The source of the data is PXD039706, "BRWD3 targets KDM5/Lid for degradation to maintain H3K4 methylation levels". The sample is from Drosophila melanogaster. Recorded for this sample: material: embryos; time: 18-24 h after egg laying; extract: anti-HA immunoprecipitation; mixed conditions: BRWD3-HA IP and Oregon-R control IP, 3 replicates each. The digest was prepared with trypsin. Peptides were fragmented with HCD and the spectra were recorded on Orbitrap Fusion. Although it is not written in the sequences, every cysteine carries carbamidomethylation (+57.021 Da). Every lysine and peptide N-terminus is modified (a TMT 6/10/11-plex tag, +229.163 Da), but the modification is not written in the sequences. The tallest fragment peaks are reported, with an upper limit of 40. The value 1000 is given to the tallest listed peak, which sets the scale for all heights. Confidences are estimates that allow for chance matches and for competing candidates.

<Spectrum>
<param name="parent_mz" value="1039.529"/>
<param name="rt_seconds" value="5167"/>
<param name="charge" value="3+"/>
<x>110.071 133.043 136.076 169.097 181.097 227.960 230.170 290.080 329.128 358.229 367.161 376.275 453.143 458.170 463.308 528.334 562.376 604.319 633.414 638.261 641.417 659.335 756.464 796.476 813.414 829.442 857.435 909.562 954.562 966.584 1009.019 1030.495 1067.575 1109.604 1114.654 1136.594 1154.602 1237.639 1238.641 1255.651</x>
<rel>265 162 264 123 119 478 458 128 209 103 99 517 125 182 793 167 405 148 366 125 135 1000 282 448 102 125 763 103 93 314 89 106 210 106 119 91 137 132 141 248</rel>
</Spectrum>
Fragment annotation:
mz,ion
133.043,Imm-C(cam)
136.076,Imm-Y
169.097,int(PA)
230.170,cleaved tag
290.080,int(CE)
329.128,int(PAC)
358.229,b(1)
376.275,y(1)
453.143,int(CEY)
458.170,int(PACE)
463.308,y(2)
562.376,y(3)
633.414,y(4)
659.335,b(3)
796.476,y(5)
829.442,a(5)
857.435,b(5)
909.562,y(6)
966.584,y(7)
1067.575,b(7)
1136.594,b(8)-H2O
1154.602,b(8)
1237.639,b(9)-H2O
1238.641,b(9)-H2O M+1
1255.651,b(9)
Sequence: QWDPTPISTPACEYQFGLYAVSK
Assignment confidence: 99%
Intensity explained: 76%
Bond coverage: 13 of 22
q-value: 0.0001
From protein: LD20793p (PeriA, O17452)
Location: 87-109
Neutral mass: 3115.565 Da
Stretches of unproven order: W2-D3, P4-T5, P6-I7, P10-F16